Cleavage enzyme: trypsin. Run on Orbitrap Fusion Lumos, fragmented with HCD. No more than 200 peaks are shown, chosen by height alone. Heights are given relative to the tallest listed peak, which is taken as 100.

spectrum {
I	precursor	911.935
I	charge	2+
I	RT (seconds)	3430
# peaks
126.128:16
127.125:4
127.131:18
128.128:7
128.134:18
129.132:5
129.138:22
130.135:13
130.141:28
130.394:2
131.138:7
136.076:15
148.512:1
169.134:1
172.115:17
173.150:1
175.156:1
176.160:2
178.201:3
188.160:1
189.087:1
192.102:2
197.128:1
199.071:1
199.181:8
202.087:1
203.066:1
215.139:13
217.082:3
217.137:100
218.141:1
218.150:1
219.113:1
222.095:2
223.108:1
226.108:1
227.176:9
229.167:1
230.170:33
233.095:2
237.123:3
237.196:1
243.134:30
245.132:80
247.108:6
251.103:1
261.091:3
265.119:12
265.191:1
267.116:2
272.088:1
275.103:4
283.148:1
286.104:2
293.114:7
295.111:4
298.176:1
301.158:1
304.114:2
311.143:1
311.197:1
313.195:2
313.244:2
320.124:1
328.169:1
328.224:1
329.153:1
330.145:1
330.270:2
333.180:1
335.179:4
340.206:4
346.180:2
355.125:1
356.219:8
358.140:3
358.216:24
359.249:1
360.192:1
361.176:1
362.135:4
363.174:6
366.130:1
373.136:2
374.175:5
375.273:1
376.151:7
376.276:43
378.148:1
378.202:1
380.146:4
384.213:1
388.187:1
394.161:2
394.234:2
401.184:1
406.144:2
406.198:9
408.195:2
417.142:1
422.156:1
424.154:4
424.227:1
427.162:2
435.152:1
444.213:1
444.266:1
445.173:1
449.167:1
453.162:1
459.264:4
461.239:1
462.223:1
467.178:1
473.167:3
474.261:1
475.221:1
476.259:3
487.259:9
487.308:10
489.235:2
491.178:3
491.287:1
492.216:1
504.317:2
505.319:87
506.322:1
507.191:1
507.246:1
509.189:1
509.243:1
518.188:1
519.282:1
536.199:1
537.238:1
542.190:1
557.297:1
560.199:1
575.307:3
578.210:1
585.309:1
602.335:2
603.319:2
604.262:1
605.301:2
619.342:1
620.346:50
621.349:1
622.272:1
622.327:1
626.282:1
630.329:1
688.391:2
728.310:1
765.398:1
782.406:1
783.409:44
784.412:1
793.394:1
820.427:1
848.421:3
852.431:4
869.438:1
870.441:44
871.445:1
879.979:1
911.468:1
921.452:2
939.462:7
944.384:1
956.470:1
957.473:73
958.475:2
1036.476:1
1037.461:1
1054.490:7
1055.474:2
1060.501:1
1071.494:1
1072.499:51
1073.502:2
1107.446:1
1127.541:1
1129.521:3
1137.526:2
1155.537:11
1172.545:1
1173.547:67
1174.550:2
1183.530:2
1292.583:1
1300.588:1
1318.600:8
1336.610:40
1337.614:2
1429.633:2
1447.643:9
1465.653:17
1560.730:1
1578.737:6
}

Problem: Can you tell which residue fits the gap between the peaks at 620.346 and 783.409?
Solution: The residue matching the gap of 163.063 is tyrosine (Y), residue mass 163.063.

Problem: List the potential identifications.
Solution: MLLEYTDSSYDEK(+229.16)
Estimated confidence: almost certain, 99%

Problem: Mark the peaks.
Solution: 126.128: reporter ion, 127.125: reporter ion, 127.131: reporter ion, 128.128: reporter ion, 128.134: reporter ion, 129.132: reporter ion, 129.138: reporter ion, 130.135: reporter ion, 130.141: reporter ion, 131.138: reporter ion, 136.076: Y immonium, 189.087: TD-CO internal, 199.071: TD-H2O internal, 199.181: LL-CO internal, 203.066: DS internal, 215.139: LE-CO internal, 217.082: TD internal, 217.137: a2, 218.141: a2 iso1, 223.108: SY-CO internal, 227.176: LL internal, 230.170: whole tag, 237.123: YT-CO internal, 243.134: LE internal, 245.132: b2, 247.108: YT-H2O internal, 251.103: SY internal, 265.119: YT internal, 275.103: EY-H2O internal, 286.104: TDS-H2O internal, 293.114: EY internal, 304.114: TDS internal, 340.206: b3-H2O, 356.219: LLE internal, 358.216: b3, 359.249: y1-NH3, 362.135: YTD-H2O internal, 366.130: SYD internal, 376.151: EYT-H2O internal, 376.276: y1, 380.146: YTD internal, 388.187: LEY-H2O internal, 394.161: EYT internal, 406.198: LEY internal, 453.162: DSSY internal, 459.264: a4, 467.178: YTDS internal, 487.259: b4, 487.308: y2-H2O, 505.319: y2, 506.322: y2 iso1, 507.246: LEYT internal, 509.189: EYTD internal, 519.282: LLEY internal, 602.335: y3-H2O, 603.319: y3-NH3, 620.346: y3, 621.349: y3 iso1, 765.398: y4-H2O, 783.409: y4, 784.412: y4 iso1, 852.431: y5-H2O, 870.441: y5, 871.445: y5 iso1, 939.462: y6-H2O, 957.473: y6, 958.475: y6 iso1, 1054.490: y7-H2O, 1055.474: y7-NH3, 1072.499: y7, 1073.502: y7 iso1, 1155.537: y8-H2O, 1173.547: y8, 1174.550: y8 iso1, 1318.600: y9-H2O, 1336.610: y9, 1337.614: y9 iso1, 1447.643: y10-H2O, 1465.653: y10, 1560.730: y11-H2O, 1578.737: y11

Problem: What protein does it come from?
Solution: Glutathione S-transferase Mu 1 (Gstm1, P10649), residues 19 to 31.

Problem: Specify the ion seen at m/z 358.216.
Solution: The ion b3 gives the peak at m/z 358.216; it corresponds to the first 3 residues (MLL), charge 1+.